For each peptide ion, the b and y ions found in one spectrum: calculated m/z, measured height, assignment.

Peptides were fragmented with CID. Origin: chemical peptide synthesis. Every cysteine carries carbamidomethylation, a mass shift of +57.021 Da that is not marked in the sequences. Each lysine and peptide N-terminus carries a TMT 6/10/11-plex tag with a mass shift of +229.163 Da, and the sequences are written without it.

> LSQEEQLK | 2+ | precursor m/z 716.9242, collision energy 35
(343.254, 480) <b1+>, (373.734, 60) <y4++>, (376.276, 829) <y1+>, (430.286, 270) <b2+>, (489.360, 450) <y2+>, (545.801, 20) <y7++>, (558.345, 270) <b3+>, (617.418, 569) <y3+>, (687.387, 629) <b4+>, (746.461, 609) <y4+>
(816.430, 519) <b5+>, (875.504, 350) <y5+>, (944.489, 450) <b6+>, (1003.562, 200) <y6+>, (1057.573, 490) <b7+>, (1090.594, 999) <y7+>

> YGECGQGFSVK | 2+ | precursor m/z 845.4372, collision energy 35
(376.276, 999) <y1+>, (393.234, 297) <b1+>, (450.255, 162) <b2+>, (475.344, 162) <y2+>, (476.277, 27) <y7++>, (562.376, 540) <y3+>, (579.298, 621) <b3+>, (649.324, 27) <y10++>, (709.445, 270) <y4+>, (739.328, 297) <b4+>
(766.466, 972) <y5+>, (796.350, 270) <b5+>, (894.525, 54) <y6+>, (924.408, 459) <b6+>, (951.546, 351) <y7+>, (981.430, 324) <b7+>, (1111.577, 729) <y8+>, (1128.498, 567) <b8+>, (1215.530, 297) <b9+>, (1240.619, 81) <y9+>
(1297.641, 729) <y10+>, (1314.599, 513) <b10+>

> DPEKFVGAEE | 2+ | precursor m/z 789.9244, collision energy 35
(345.197, 639) <b1+>, (405.162, 20) <y4+>, (442.250, 20) <b2+>, (504.230, 30) <y5+>, (504.782, 10) <y7++>, (538.313, 330) <b5++>, (569.303, 10) <y8++>, (571.292, 140) <b3+>, (587.847, 460) <b6++>, (616.358, 450) <b7++>
(617.829, 60) <y9++>, (651.298, 70) <y6+>, (651.877, 569) <b8++>, (716.398, 999) <b9++>, (928.550, 40) <b4+>, (1008.556, 170) <y7+>, (1075.619, 60) <b5+>, (1137.599, 10) <y8+>, (1174.687, 30) <b6+>, (1231.709, 10) <b7+>
(1234.652, 789) <y9+>, (1302.746, 20) <b8+>